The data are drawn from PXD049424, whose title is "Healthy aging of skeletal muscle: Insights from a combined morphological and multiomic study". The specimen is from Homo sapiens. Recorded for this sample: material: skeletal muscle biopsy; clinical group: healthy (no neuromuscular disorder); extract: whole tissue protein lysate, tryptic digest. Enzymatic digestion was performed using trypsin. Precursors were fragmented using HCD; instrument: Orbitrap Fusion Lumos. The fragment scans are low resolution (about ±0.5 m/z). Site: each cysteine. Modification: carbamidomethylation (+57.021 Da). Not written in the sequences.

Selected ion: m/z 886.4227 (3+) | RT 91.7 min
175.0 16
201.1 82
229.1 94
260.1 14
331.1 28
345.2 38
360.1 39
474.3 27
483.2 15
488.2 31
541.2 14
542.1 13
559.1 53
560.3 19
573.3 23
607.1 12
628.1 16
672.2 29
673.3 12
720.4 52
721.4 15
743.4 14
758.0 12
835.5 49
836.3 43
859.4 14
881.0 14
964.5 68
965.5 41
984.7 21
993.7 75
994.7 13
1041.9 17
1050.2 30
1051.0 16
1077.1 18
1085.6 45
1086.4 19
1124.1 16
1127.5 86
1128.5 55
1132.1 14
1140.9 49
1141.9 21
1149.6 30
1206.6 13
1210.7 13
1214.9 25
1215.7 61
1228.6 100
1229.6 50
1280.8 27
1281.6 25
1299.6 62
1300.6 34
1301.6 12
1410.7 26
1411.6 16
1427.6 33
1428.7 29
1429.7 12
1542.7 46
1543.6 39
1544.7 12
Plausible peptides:
- PMMQAISNNKDQATYEDFVEGLR (0.90)
Modifications: none | Calculated monoisotopic mass: 2656.2261 Da | Error: +7.6 ppm | Share of listed intensity explained: 73% | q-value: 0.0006 | Protein: Myosin light chain 1/3, skeletal muscle isoform (MYL1, P05976) | Residues: 115-137 | Protein's organism: Homo sapiens | Cleavage: one end was not made by the enzyme | Order not shown by the fragments: S7-K10, G21-L22
Fragment annotation: [(1228.6, "y10"), (229.1, "b2"), (1127.5, "y9"), (201.1, "a2"), (993.7, "y17(2+)"), (964.5, "y8"), (1299.6, "y11"), (1128.5, "y9 13C"), (559.1, "b5"), (720.4, "y6"), (1229.6, "y10 13C"), (835.5, "y7"), (1542.7, "y13"), (1085.6, "y19(2+)"), (965.5, "y8 13C"), (360.1, "b3"), (1543.6, "y13 13C"), (345.2, "y3"), (1300.6, "y11 13C"), (1427.6, "y12"), (488.2, "b4"), (1149.6, "y20(2+)"), (1050.2, "y18(2+)"), (672.2, "b6"), (1428.7, "y12 13C"), (474.3, "y4"), (1280.8, "y22(2+)"), (1281.6, "y11-H2O"), (1214.9, "y21(2+)"), (573.3, "y5"), (560.3, "b5 13C"), (175.0, "y1"), (721.4, "y6 13C"), (483.2, "y8(2+)"), (541.2, "b5-H2O"), (673.3, "b6 13C")]